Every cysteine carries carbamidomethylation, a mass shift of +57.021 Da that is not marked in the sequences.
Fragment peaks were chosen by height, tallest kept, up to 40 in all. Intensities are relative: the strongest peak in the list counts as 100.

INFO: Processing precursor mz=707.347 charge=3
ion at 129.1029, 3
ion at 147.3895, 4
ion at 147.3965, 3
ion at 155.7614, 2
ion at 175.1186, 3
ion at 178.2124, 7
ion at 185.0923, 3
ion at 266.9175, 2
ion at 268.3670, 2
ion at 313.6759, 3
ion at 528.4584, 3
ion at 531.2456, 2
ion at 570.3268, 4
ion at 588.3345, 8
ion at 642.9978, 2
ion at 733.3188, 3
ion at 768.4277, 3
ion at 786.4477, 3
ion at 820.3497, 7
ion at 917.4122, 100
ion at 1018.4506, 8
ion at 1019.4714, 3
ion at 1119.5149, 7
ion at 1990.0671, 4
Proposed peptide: KTVSATPTSQTTPSWDQER
Assignment confidence: 90%
Runners-up: none close
Share of listed intensity explained: 79% | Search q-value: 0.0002 | Neutral mass: 2119.019 Da | Residues whose order the peaks leave open: K1-T6, P7-T8, S9-Q10, W15-E18
Peak annotations: 175.1186 y1; 733.3188 y5; 820.3497 y6; 917.4122 y7; 1018.4506 y8; 1119.5149 y9; 588.3345 b6; 786.4477 b8; 570.3268 b6-18; 768.4277 b8-18; 185.0923 internal PS

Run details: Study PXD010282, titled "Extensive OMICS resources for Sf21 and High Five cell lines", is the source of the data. Species in the dataset: Spodoptera frugiperda and Trichoplusia ni. Sample conditions: strain: High Five; material: cells; extract: tryptic peptides, high pH reversed-phase prefractionated; method: MaxQuant Andromeda peak list, HCD FTMS. Enzymatic digestion was performed using trypsin. Peaks come from MaxQuant's processed lists, in which most multiply charged fragments are given as 1+.